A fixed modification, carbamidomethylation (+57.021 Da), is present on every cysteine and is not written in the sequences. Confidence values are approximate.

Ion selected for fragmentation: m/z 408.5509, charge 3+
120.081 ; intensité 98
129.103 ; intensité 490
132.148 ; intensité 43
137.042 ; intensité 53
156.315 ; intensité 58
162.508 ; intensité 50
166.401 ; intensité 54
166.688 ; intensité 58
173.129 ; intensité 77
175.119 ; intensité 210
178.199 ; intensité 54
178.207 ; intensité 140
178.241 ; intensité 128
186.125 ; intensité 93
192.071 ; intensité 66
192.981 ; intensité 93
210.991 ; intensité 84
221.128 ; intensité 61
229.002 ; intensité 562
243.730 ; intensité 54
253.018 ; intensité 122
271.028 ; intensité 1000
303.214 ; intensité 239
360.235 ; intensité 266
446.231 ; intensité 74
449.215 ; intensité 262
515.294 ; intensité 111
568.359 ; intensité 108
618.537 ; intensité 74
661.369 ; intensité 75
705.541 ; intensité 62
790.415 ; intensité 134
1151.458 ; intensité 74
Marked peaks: y1 +R (175.12), y2 +K (303.21), y3 +G (360.24), y6 +DSV (661.37), y7 +E (790.42), y8++ +T (446.23), b2 +GK (186.13), immonium F (120.08)
Best hit: GKFTEDSVGKR, 99%
Modified residues: none; Elemental formula: C52H86N16O18; Error: +0.2 ppm; Intensity explained: 23%; Cleavages seen: 7 of 10; Order not shown by the fragments: G1-K2, D6-V8

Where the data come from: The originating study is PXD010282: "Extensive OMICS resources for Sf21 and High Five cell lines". The study covers Spodoptera frugiperda and Trichoplusia ni. Sample details: strain: High Five; material: cells; extract: tryptic peptides, high pH reversed-phase prefractionated; method: MaxQuant Andromeda peak list, HCD FTMS. Proteins were digested with trypsin. Fragment m/z values are singly charged equivalents where a charge could be assigned, and as recorded otherwise.